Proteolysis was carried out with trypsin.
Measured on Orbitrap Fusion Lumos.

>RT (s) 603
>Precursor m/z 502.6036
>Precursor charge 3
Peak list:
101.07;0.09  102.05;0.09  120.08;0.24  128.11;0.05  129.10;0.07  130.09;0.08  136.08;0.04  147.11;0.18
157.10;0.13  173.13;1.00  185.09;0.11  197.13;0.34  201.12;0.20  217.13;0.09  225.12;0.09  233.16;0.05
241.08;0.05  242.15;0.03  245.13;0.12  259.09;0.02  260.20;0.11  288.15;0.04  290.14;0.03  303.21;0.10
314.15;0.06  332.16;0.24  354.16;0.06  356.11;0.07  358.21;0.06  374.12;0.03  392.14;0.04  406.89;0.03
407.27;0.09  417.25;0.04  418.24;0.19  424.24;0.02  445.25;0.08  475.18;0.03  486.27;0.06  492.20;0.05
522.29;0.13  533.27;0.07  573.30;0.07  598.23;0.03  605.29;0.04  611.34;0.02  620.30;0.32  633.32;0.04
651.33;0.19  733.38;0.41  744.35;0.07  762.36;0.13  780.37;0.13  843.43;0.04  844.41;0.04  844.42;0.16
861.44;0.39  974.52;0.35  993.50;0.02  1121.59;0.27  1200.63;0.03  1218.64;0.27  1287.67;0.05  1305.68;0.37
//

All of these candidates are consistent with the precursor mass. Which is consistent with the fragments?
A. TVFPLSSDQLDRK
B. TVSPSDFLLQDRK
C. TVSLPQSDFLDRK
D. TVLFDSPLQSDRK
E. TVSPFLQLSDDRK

It's E: TVSPFLQLSDDRK. A count of matched b and y ions gives 7 for A, 8 for B, 7 for C, 6 for D and 13 for E.

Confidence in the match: 99%
Fragment annotation: {"101.07": "imm Q", "120.08": "imm F", "129.10": "y1-H2O", "130.09": "y1-NH3", "147.11": "y1", "157.10": "internal-SP-CO", "173.13": "a2", "185.09": "internal-SP", "201.12": "b2", "217.13": "internal-PF-CO", "242.15": "internal-LQ", "245.13": "internal-PF", "288.15": "b3", "303.21": "y2", "314.15": "internal-SPF-H2O", "332.16": "internal-SPF", "358.21": "internal-PFL", "406.89": "y10+++", "418.24": "y3", "445.25": "internal-SPFL", "486.27": "internal-PFLQ", "533.27": "y4", "620.30": "y5", "733.38": "y6", "843.43": "y7-H2O", "844.41": "y7-NH3", "861.44": "y7", "974.52": "y8", "1121.59": "y9", "1200.63": "y10-H2O", "1218.64": "y10", "1287.67": "y11-H2O", "1305.68": "y11"}